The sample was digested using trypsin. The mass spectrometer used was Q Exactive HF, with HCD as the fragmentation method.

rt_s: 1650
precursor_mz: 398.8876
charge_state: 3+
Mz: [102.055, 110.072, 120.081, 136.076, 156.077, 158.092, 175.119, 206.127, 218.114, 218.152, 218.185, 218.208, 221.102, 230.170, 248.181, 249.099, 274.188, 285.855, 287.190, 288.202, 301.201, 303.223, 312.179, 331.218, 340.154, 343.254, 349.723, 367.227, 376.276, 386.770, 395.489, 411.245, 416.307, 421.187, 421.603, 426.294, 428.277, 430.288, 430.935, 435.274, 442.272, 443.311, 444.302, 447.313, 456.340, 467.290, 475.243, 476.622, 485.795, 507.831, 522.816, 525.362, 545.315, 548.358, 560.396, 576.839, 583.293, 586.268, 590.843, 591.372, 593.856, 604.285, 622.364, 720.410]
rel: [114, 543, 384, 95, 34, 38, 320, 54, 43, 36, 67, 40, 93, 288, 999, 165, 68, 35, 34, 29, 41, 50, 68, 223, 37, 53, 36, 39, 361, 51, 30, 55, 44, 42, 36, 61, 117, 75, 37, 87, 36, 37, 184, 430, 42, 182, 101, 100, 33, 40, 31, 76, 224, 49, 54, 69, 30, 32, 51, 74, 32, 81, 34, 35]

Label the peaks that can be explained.
102.055,immonium E
110.072,immonium H
120.081,immonium F
136.076,immonium Y
158.092,y1-NH3
175.119,y1
230.170,tag ion
303.223,a1
312.179,y2
331.218,b1
416.307,a2
426.294,b2-H2O
444.302,b2
475.243,y3
586.268,y4-H2O
591.372,b3
604.285,y4
720.410,b4

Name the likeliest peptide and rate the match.
(+229.16)-TIFEYHR (prob. 0.99)

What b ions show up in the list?
b1, b2, b3 and b4.

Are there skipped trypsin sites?
Missed sites: 0.

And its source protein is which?
Plexin domain containing 1 (Plxdc1, D3ZEE4), residues 354 to 360.

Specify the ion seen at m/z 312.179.
That peak, m/z 312.179, is y2: the last 2 residues (HR), charge 1+.